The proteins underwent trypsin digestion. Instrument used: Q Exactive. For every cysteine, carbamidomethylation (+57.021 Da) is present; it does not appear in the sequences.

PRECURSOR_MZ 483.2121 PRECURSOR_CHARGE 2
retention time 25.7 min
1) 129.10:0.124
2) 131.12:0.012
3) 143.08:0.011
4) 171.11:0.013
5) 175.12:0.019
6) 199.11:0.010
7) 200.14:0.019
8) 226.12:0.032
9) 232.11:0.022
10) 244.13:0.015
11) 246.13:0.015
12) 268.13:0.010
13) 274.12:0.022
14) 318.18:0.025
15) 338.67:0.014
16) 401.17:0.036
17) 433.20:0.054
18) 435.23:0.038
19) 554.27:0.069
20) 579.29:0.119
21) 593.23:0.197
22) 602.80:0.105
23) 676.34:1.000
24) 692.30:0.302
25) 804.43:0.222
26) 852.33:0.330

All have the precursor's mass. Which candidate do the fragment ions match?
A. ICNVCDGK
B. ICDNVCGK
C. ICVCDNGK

Answer: C

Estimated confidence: 99%
Ions assigned: 318.18: y3 +NGK; 433.20: y4 +D; 593.23: y5 +C; 692.30: y6 +V; 852.33: y7 +C; 274.12: b2 +IC; 129.10: y1-H2O; 246.13: a2